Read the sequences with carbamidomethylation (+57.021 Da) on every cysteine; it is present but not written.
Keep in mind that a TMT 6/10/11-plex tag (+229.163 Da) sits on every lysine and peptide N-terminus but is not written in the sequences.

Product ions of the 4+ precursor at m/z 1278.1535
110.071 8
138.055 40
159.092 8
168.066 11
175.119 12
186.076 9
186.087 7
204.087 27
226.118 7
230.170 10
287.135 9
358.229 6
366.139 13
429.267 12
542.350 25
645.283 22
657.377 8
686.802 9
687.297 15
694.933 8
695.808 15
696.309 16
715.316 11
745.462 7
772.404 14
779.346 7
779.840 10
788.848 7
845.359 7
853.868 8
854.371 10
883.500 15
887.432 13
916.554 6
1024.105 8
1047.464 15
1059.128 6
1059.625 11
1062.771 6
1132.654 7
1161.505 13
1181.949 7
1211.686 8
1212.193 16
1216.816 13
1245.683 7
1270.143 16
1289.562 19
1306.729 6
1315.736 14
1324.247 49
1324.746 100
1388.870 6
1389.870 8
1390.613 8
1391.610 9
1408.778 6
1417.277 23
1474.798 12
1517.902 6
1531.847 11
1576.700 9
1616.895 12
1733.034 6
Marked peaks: 159.092 [Imm-W], 175.119 [y1], 230.170 [cleaved tag], 287.135 [y2-17], 358.229 [b1], 429.267 [b2], 542.350 [b3], 657.377 [b4], 694.933 [y8^2], 772.404 [b5], 887.432 [b6], 1047.464 [b7], 1059.128 [y15^2], 1059.625 [y15^2 isotope], 1132.654 [y16^2], 1161.505 [b8], 1211.686 [y18^2], 1212.193 [y18^2 isotope], 1216.816 [y6], 1289.562 [b9], 1315.736 [y20-17^2], 1324.247 [y20^2], 1324.746 [y20^2 isotope], 1388.870 [y8], 1389.870 [y8 isotope], 1390.613 [b10], 1391.610 [b10 isotope], 1408.778 [y21-17^2], 1417.277 [y21^2], 1474.798 [y22^2], 1517.902 [y9]
Best match: QAIDDDCNQTGQMTAGLLDWPQGTFASQVTLEGDKVKVER
Estimated confidence: confident, 99%
PTMs: only the fixed ones; Molecular formula: C211[13C]12H357N56[15N]3O73S2; Calculated monoisotopic mass: 5108.5792 Da; Backbone bonds with an ion: 20 of 39; Observed mass: 5108.585 Da; Order not shown by the fragments: G11-L18, P21-Q22, G23-T24, A26-L31, G33-D34, K35-E39

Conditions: The specimen is from Mus musculus. Experimental condition: strain: C57BL/6N; sex: male and female mixed in TMT set. Peptides were generated by digestion with trypsin. Fragment spectra were generated by HCD and measured on Orbitrap Exploris 240.